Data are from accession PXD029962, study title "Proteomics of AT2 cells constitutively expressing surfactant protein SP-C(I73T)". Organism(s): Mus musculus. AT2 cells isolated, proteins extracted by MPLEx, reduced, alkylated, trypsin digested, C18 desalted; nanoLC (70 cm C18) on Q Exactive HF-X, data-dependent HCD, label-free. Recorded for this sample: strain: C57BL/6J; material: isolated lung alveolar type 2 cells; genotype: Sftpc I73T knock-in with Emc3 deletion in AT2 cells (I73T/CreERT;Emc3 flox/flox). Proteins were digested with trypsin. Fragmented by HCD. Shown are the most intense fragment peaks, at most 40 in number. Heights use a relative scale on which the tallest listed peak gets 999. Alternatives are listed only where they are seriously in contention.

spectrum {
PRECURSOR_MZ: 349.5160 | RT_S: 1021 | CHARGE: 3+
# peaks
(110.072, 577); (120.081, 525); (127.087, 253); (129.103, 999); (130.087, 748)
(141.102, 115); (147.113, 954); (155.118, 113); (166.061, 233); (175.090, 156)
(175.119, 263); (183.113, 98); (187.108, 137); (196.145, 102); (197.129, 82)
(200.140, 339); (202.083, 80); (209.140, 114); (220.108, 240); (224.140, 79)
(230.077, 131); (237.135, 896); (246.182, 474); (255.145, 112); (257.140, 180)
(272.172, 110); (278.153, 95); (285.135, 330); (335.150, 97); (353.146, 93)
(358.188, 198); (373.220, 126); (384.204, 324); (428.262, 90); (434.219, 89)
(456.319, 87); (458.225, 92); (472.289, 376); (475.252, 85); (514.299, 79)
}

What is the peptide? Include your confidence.
VHFTSNDVK
Est. probability: 0.99

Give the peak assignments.
110.072 (imm. H) | 120.081 (imm. F) | 129.103 (y1-H2O) | 130.087 (y1-NH3) | 147.113 (y1) | 202.083 (internal SN) | 209.140 (a2) | 230.077 (internal ND) | 237.135 (b2) | 246.182 (y2) | 257.140 (internal HF-CO) | 285.135 (internal HF) | 335.150 (b6-NH3^2) | 384.204 (b3) | 458.225 (y4-NH3) | 475.252 (y4)